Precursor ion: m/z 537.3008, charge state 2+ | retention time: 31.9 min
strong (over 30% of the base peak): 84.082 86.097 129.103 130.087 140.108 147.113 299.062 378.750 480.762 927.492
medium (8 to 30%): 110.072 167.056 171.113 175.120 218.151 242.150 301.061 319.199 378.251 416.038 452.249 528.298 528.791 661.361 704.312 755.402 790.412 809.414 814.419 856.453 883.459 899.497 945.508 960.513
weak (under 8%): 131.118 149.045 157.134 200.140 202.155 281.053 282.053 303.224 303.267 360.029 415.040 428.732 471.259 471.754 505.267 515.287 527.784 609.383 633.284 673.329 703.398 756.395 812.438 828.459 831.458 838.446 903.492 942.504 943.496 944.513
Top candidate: LGLERGETAK (99%)
Precursor mass error: -0.6 ppm | Share of listed intensity explained: 62% | Cleavages seen: 8 of 9 | Observed mass: 1072.587 Da | Order not shown by the fragments: G6-E7
Fragment annotation:
immonium L/I: 86.097
y1: 147.113
y1-H2O: 129.103
immonium K-NH3: 84.082
b9: 927.492
y1-NH3: 130.087
y9++: 480.762
a9: 899.497
prec-H2O++: 528.298
b8: 856.453
b7: 755.402
y2: 218.151
y9: 960.513
prec-NH3++: 528.791
y3: 319.199
y8++: 452.249
b2: 171.113
y6: 661.361
y7: 790.412
b8-H2O: 838.446
y9-NH3: 943.496
y5: 505.267
y9-H2O: 942.504
y9-H2O++: 471.754
y2-H2O: 200.140
b8++: 428.732
y8: 903.492
a8: 828.459

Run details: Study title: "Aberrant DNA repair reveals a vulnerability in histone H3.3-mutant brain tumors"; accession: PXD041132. The sample derives from Homo sapiens. Digested with trypsin. Precursors were fragmented using HCD; instrument: Q Exactive HF.